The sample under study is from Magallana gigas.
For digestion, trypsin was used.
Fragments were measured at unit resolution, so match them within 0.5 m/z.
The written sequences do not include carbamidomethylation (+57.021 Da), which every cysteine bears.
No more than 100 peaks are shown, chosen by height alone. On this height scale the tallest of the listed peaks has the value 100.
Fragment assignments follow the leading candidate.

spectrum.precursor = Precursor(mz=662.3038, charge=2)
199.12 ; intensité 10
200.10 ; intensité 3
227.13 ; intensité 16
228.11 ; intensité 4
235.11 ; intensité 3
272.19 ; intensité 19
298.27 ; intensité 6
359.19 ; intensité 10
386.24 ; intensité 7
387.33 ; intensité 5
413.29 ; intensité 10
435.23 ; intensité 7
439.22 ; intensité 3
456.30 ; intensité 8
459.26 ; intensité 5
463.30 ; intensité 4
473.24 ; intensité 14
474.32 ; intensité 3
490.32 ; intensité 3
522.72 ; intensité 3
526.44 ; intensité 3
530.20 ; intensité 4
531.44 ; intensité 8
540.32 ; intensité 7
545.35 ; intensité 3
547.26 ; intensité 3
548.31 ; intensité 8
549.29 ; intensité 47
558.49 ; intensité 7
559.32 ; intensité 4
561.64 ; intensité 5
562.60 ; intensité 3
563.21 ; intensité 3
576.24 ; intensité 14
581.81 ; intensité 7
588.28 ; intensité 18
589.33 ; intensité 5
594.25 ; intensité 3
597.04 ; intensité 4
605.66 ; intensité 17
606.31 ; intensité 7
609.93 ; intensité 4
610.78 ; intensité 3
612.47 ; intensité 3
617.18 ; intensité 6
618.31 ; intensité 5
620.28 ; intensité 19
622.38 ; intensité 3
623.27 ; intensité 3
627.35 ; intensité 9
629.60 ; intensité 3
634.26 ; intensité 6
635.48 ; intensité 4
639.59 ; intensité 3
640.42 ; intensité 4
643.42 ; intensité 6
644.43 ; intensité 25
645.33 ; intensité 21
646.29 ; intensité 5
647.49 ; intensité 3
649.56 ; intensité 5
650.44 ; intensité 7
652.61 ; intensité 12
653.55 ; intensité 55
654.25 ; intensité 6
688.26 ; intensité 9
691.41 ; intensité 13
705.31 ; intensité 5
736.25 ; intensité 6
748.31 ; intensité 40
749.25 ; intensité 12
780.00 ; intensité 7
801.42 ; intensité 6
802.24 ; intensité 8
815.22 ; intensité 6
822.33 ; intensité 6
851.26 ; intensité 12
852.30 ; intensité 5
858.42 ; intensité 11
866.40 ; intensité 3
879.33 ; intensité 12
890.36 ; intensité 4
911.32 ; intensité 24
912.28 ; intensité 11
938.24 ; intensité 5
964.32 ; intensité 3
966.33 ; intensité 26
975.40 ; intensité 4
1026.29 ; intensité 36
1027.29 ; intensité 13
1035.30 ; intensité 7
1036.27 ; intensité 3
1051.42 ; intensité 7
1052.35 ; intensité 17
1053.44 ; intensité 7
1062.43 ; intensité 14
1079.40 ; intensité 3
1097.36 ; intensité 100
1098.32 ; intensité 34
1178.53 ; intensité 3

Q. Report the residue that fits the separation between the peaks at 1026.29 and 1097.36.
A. Observed difference: 71.07. Matching residue: alanine (A). Residue mass: 71.04.

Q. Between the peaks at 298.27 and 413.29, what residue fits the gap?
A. The spacing comes out at 115.02. That corresponds to aspartate (D), residue mass 115.03.

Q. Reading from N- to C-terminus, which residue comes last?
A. Arginine [R].

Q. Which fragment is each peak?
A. 199.12 -> a_2; 227.13 -> b_2; 272.19 -> y_2; 298.27 -> b_3; 386.24 -> y_3; 413.29 -> b_4; 456.30 -> y_7++; 473.24 -> y_4; 474.32 -> y_4 13C; 548.31 -> a_5; 549.29 -> y_9++; 576.24 -> b_5; 588.28 -> y_5; 589.33 -> y_5 13C; 605.66 -> y_10++; 653.55 -> precursor-H2O++; 736.25 -> b_6; 748.31 -> y_6; 749.25 -> y_6 13C; 851.26 -> b_7; 852.30 -> b_7 13C; 911.32 -> y_7; 912.28 -> y_7 13C; 1026.29 -> y_8; 1027.29 -> y_8 13C; 1035.30 -> b_9-NH3; 1036.27 -> b_9-NH3 13C; 1052.35 -> b_9; 1053.44 -> b_9 13C; 1079.40 -> y_9-H2O; 1097.36 -> y_9; 1098.32 -> y_9 13C

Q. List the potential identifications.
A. ILADYCDSNPR (very high)

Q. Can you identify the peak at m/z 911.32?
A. For m/z 911.32, the assignment is y_7: the last 7 residues (YCDSNPR), charge 1+.

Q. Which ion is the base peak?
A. The annotation at m/z 1097.36 is y_9, which stands for the last 9 residues (ADYCDSNPR), charge 1+.